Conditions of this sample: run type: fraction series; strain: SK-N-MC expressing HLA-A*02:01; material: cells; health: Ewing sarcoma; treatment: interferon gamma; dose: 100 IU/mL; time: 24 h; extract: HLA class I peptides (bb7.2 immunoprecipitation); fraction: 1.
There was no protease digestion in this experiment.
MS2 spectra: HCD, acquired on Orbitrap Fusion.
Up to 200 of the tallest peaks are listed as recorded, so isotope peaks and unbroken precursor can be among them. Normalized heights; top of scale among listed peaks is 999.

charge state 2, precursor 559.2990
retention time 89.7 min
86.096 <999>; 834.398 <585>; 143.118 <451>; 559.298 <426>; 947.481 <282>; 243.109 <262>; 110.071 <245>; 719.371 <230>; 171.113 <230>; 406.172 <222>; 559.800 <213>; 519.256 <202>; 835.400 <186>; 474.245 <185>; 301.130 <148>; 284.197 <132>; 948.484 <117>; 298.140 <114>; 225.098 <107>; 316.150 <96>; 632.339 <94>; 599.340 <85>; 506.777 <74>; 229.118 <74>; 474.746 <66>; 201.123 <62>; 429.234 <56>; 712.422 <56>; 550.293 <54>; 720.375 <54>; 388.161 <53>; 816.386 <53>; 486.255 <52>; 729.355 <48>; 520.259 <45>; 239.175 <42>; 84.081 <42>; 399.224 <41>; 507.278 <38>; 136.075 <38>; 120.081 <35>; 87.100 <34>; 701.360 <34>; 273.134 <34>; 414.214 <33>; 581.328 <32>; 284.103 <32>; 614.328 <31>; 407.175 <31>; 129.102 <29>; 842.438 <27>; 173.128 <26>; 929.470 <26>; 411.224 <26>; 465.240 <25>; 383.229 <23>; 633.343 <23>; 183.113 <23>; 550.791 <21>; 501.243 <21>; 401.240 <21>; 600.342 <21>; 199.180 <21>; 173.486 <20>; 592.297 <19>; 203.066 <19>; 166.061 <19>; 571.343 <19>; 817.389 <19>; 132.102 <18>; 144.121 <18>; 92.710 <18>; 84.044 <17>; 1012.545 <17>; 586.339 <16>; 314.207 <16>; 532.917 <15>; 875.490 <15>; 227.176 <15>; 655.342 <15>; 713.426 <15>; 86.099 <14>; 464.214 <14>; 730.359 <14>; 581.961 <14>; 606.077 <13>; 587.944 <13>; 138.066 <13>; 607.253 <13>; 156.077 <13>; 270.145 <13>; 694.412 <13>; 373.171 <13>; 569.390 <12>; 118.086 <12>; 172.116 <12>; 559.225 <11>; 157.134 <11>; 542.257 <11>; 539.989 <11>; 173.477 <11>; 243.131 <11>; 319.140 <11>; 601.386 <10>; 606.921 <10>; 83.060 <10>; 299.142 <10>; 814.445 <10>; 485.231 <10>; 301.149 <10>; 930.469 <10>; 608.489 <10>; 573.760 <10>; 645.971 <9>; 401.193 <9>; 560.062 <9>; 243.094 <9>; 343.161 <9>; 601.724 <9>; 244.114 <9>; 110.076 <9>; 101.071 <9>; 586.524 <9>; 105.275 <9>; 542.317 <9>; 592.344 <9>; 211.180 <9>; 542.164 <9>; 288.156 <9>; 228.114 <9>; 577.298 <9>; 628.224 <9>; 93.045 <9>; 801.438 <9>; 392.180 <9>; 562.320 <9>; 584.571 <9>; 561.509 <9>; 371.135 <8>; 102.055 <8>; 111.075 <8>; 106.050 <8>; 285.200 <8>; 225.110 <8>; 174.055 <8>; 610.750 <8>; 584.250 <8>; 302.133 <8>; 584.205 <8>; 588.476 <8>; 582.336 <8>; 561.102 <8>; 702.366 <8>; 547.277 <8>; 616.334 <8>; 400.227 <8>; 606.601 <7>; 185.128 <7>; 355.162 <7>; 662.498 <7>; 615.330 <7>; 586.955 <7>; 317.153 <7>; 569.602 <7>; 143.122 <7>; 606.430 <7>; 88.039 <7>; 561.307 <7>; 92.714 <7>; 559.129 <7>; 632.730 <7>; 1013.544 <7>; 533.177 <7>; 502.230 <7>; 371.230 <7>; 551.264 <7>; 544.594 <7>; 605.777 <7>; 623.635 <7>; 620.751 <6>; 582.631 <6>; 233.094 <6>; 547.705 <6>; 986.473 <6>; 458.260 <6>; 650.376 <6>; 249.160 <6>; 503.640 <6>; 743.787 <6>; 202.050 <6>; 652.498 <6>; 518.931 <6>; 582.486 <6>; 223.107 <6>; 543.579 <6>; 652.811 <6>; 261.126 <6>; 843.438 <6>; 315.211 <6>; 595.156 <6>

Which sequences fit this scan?
GLIDSLIYHS - high, 99%

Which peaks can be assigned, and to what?
86.096 = imm. L/I; 834.398 = y7; 143.118 = a2; 559.298 = parent 2+; 947.481 = y8; 243.109 = y2; 110.071 = imm. H; 719.371 = y6; 171.113 = b2; 406.172 = y3; 559.800 = parent 2+ isotope; 519.256 = y4; 835.400 = y7 isotope; 474.245 = y8 2+; 301.130 = int. YH; 284.197 = b3; 948.484 = y8 isotope; 298.140 = int. IDS-H2O; 225.098 = y2-H2O; 316.150 = int. IDS; 632.339 = y5; 599.340 = b6; 506.777 = b9 2+; 229.118 = int. ID; 474.746 = y8 2+ isotope; 201.123 = int. SL; 429.234 = int. LIDS; 712.422 = b7; 550.293 = parent-H2O 2+; 720.375 = y6 isotope; 388.161 = y3-H2O; 816.386 = y7-H2O; 486.255 = b5; 520.259 = y4 isotope; 399.224 = b4; 507.278 = b9 2+ isotope; 136.075 = imm. Y; 87.100 = imm. L/I isotope; 701.360 = y6-H2O; 273.134 = int. YH-CO; 414.214 = int. IYH; 581.328 = b6-H2O; 614.328 = y5-H2O; 407.175 = y3 isotope; 173.128 = int. SL-CO; 929.470 = y8-H2O; 465.240 = y8-H2O 2+; 633.343 = y5 isotope; 183.113 = int. SL-H2O; 550.791 = parent-H2O 2+ isotope; 501.243 = y4-H2O; 600.342 = b6 isotope; 199.180 = int. LI-CO; 203.066 = int. DS; 571.343 = a6; 817.389 = y7-H2O isotope; 144.121 = a2 isotope; 1012.545 = b9; 314.207 = int. SLI; 875.490 = b8; 227.176 = int. LI; 713.426 = b7 isotope; 694.412 = b7-H2O; 172.116 = b2 isotope; 299.142 = int. IDS-H2O isotope; 930.469 = y8-H2O isotope; 244.114 = y2 isotope; 111.075 = imm. H isotope; 106.050 = y1; 285.200 = b3 isotope; 302.133 = int. YH isotope; 582.336 = b6-H2O isotope; 702.366 = y6-H2O isotope; 400.227 = b4 isotope; 615.330 = y5-H2O isotope; 317.153 = int. IDS isotope; 88.039 = y1-H2O; 1013.544 = b9 isotope; 371.230 = a4; 458.260 = a5; 315.211 = int. SLI isotope

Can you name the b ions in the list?
b2, b3, b4, b5, b6, b7, b8 and b9.

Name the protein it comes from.
Endoplasmic reticulum-Golgi intermediate compartment protein 3 (ERGIC3, Q9Y282), residues 360 to 369.

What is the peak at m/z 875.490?
The peak at m/z 875.490 belongs to b8, i.e. the first 8 residues (GLIDSLIY), charge 1+.